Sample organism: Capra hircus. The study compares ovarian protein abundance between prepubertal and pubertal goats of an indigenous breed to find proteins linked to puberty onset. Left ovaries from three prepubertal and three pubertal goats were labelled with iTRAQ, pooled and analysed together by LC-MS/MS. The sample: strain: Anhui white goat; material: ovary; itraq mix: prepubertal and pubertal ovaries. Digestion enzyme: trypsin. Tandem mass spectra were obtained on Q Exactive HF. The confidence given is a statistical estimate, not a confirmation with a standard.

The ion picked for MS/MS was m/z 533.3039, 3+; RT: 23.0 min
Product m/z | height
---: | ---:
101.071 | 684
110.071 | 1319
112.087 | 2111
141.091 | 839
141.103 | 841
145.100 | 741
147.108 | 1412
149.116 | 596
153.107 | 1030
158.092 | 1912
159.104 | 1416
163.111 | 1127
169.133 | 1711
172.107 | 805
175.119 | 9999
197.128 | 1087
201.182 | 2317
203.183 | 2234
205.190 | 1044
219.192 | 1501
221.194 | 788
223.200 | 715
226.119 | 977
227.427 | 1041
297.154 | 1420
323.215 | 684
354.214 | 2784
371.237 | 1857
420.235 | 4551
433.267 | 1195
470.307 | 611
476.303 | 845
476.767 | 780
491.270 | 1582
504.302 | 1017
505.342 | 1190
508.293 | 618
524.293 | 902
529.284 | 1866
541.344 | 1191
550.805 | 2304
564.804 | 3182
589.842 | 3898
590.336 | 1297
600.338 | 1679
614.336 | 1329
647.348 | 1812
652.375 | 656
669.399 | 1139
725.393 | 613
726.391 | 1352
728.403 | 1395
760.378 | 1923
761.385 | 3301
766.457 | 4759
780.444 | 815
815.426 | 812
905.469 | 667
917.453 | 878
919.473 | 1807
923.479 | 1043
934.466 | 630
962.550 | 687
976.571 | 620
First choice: [iTRAQ8plex]-DAQGRPQAVPVR (confidence 0.99)
Modified residues: an iTRAQ 8-plex tag on the N-terminus
Intensity explained: 51%
Cleavages seen: 8 of 11
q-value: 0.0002
Residues whose order the peaks leave open: Q3-R5, P10-V11
Ions assigned: 101.071 = imm Q, 112.087 = imm R-NH3, 158.092 = y1-NH3, 169.133 = int(VP-CO), 175.119 = y1, 197.128 = int(VP), 226.119 = int(PQ), 297.154 = int(PQA), 354.214 = y3-NH3, 371.237 = y3, 420.235 = b1, 470.307 = y4, 491.270 = b2, 529.284 = b7++, 541.344 = y5, 564.804 = b8++, 589.842 = y11++, 614.336 = b9++, 652.375 = y6-NH3, 669.399 = y6, 766.457 = y7, 815.426 = b5-NH3, 962.550 = y9-NH3